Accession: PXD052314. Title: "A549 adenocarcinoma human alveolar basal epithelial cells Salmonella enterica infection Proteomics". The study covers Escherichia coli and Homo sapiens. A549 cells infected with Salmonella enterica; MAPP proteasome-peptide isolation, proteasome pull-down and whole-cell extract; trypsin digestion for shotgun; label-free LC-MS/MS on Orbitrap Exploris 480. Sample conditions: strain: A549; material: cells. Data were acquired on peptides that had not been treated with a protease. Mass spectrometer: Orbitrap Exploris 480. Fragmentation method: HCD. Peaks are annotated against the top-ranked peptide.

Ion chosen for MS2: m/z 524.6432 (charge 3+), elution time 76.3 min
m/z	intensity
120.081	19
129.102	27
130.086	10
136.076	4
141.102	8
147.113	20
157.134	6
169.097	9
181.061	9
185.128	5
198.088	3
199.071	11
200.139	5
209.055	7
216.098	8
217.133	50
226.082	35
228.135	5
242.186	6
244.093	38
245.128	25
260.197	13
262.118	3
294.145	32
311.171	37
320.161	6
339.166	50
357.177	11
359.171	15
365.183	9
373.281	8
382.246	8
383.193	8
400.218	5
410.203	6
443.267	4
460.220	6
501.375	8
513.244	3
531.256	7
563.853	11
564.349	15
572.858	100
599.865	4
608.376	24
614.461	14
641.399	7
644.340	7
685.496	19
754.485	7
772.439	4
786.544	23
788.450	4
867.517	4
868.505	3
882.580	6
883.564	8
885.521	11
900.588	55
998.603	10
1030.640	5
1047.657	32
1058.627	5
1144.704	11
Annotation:
147.113  y1+
260.197  y2+
373.281  y3+
501.375  y4+
614.461  y5+
685.496  y6+
786.544  y7+
900.588  y8+
1047.657  y9+
1144.704  y10+
572.858  y10++
608.376  y11++
244.093  b2+
357.177  b3+
129.102  y1-H2O+
130.086  y1-NH3+
242.186  y2-H2O+
882.580  y8-H2O+
883.564  y8-NH3+
563.853  y10-H2O++
564.349  y10-NH3++
599.865  y11-NH3++
226.082  b2-H2O+
339.166  b3-H2O+
410.203  b4-H2O+
216.098  a2+
141.102  int. AP-CO
157.134  int. LA-CO
169.097  int. AP
185.128  int. LA
200.139  int. NL-CO
217.133  int. PF-CO
228.135  int. NL
245.128  int. PF
262.118  int. FN
359.171  int. PFN
400.218  int. NTAL
460.220  int. PFNT
531.256  int. PFNTA
644.340  int. PFNTAL
120.081  imm F
Candidate sequences:
* ENLAPFNTALKLLK, 99%
PTMs: none | Matched intensity: 78% | Organism: Homo sapiens